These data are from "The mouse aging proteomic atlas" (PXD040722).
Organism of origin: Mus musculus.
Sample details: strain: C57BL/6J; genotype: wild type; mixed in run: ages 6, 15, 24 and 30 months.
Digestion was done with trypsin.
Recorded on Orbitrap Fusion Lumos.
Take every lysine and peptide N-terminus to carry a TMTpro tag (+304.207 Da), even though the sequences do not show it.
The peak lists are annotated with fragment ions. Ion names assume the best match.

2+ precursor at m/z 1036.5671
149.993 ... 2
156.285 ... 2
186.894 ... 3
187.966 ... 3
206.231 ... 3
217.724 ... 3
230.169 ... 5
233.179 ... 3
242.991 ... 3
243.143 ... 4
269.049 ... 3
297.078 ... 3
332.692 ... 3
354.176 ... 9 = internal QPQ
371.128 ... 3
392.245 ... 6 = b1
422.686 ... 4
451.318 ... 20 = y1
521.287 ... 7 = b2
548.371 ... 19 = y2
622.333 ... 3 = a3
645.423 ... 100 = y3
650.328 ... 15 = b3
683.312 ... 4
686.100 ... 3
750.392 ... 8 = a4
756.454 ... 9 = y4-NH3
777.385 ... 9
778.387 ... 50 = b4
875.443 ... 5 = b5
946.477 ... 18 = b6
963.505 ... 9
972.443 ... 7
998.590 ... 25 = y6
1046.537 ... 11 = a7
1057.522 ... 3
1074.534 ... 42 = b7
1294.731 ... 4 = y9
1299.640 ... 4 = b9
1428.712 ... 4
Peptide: SEEQPAQPQQPPK, near certain, 99%
Modifications: only the fixed ones | Calculated mass: 2071.1195 Da | Explained intensity: 80% | Bonds covered: 11 of 12 | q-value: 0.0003 | From protein: GRAM domain-containing protein 4 (Gramd4, Q8CB44) | Position in protein: 187-199 | Protein's organism: Mus musculus